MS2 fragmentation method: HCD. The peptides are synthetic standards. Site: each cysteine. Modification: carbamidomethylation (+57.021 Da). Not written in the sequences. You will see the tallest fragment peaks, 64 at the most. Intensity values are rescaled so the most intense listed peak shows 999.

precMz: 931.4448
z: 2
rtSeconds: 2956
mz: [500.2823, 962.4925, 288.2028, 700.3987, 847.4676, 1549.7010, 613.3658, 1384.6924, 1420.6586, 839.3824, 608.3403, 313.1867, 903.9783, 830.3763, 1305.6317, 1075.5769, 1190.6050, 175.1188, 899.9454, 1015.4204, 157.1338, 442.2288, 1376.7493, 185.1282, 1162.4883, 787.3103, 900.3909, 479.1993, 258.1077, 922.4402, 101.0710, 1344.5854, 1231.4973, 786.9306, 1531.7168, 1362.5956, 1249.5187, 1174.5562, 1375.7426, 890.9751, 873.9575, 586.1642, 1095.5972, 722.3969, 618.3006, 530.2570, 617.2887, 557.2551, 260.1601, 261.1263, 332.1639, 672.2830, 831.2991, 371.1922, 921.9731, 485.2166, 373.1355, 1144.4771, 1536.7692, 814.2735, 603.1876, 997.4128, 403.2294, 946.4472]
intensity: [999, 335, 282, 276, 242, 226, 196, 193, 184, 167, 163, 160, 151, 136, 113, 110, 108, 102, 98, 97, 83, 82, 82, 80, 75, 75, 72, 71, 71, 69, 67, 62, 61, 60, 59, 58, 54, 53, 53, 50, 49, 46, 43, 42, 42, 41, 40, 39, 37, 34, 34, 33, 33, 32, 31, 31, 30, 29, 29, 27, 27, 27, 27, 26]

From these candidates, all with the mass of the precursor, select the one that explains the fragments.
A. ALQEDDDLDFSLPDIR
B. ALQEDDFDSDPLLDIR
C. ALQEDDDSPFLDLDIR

Answer: A

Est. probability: 0.99
Assignments: 101.0710 -> Q immonium, 157.1338 -> a2, 175.1188 -> y1, 185.1282 -> b2, 258.1077 -> int. QE, 288.2028 -> y2, 313.1867 -> b3, 371.1922 -> int. LQE, 373.1355 -> int. QED, 403.2294 -> y3, 442.2288 -> b4, 500.2823 -> y4, 557.2551 -> b5, 613.3658 -> y5, 672.2830 -> b6, 700.3987 -> y6, 787.3103 -> b7, 830.3763 -> y14-H2O^2, 839.3824 -> y14^2, 847.4676 -> y7, 900.3909 -> b8, 922.4402 -> precursor-H2O^2, 962.4925 -> y8, 997.4128 -> b9-H2O, 1015.4204 -> b9, 1075.5769 -> y9, 1144.4771 -> b10-H2O, 1162.4883 -> b10, 1190.6050 -> y10, 1249.5187 -> b11, 1305.6317 -> y11, 1344.5854 -> b12-H2O, 1362.5956 -> b12, 1420.6586 -> y12, 1549.7010 -> y13